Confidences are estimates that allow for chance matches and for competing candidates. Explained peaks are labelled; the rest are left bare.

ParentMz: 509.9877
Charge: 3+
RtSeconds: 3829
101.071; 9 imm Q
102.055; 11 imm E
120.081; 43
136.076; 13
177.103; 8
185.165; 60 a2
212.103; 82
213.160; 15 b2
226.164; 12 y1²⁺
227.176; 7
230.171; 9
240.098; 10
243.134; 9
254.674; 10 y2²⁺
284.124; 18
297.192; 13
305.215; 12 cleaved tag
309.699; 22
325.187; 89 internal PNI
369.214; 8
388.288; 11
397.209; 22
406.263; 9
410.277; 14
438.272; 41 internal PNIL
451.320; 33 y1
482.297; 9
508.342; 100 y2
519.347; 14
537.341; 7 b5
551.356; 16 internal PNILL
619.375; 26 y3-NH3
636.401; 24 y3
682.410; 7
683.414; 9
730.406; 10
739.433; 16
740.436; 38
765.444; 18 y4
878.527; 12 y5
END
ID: IVPNILLEQGK(tmtpro) [firm, 99%]
Elemental formula: C64[13C]7H123N15[15N]2O19
Calculated monoisotopic mass: 1526.9357 Da
Matched intensity: 55%
Bond coverage: 7 of 10
From protein: Citrate synthase, mitochondrial (Cs, Q9CZU6)
Taxon: Mus musculus
Order taken from the database: I1-V2, P3-I5

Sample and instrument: This one is from Mus musculus. Experimental condition: material: heart. Proteolysis: trypsin. Spectra were recorded on Orbitrap Fusion Lumos using HCD fragmentation.